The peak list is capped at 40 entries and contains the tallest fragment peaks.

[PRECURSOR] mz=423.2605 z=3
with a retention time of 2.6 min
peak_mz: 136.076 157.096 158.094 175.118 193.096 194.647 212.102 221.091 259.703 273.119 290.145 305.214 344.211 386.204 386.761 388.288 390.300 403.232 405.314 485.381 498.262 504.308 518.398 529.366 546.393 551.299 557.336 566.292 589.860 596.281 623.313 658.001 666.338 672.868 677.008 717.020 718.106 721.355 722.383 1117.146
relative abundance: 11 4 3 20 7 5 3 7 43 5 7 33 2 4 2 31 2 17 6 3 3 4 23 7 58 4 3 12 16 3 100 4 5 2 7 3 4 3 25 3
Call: K[TMTpro]LVGYLDR (probable); else [TMTpro]-KLVGYLDR (outside chance)
Modifications: a TMTpro tag on K1 | Elemental formula: C52[13C]7H99N13[15N]2O15 | Calculated monoisotopic mass: 1266.7621 Da | Precursor mass error: -1.9 ppm | Matched intensity: 69% | Cleavages seen: 6 of 7 | Protein match: Prosaposin (PSAP, P07602) | Protein positions: 414-421 | Protein's organism: Homo sapiens | Precursor neutral mass: 1266.760 Da
What each peak is, taking the likeliest candidate: 136.076 Y immonium; 157.096 int. VG; 158.094 y1-NH3; 175.118 y1; 193.096 int. GY-CO; 221.091 int. GY; 273.119 y2-NH3; 290.145 y2; 305.214 cleaved tag; 386.204 y3-NH3; 403.232 y3; 405.314 a1; 518.398 a2; 529.366 b2-NH3; 546.393 b2; 566.292 y4; 623.313 y5; 722.383 y6

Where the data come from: Sample origin: Homo sapiens. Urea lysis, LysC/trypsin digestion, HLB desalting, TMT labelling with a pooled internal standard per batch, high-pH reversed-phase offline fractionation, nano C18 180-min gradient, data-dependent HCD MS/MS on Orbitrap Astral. Recorded for this sample: run type: fraction series; material: spinal cord tissue; extract: high-pH reversed-phase peptide fraction; fraction: 87. For digestion, trypsin was used. Instrument used: Orbitrap Astral. Fragmentation used: HCD.